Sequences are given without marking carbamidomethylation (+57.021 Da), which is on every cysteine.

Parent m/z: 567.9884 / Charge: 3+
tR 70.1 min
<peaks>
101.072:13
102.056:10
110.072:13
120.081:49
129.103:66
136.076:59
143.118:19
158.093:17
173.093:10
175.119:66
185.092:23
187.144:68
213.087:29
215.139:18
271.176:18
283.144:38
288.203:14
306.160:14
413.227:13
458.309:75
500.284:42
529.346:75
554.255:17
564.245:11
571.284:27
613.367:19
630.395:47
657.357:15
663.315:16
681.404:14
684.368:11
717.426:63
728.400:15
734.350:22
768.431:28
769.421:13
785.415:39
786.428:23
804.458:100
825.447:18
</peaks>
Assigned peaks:
- 175.12: y1 +R
- 288.20: y2 +L
- 458.31: y4 +GL
- 529.35: y5 +A
- 630.40: y6 +T
- 717.43: y7 +S
- 804.46: y8 +S
- 215.14: b2 +TL
- 657.36: b6
- 728.40: b7 +A
- 785.42: b8 +G
- 158.09: y1-NH3
- 271.18: y2-NH3
- 613.37: y6-NH3
- 187.14: a2
- 173.09: internal TA
- 102.06: imm. E
Top candidate: TLKAENAGLSSTAGLLR
Confidence: 0.99
Modifications: none
Precursor error: +0.7 ppm
Source protein: Transcription factor JunB (JUNB, P17275)
Neutral mass: 1700.943 Da
Residues whose order the peaks leave open: T1-L2, K3-N6, G14-L15

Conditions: The sample originates from Homo sapiens. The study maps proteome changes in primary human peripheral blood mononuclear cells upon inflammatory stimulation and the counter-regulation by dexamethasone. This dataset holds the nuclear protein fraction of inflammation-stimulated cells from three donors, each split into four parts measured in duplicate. Sample conditions: material: peripheral blood mononuclear cells; treatment: inflammatory stimulation; extract: nuclear proteins; method: Q Exactive LC-MS/MS. The proteins had been digested by trypsin. Which fragmentation method? HCD.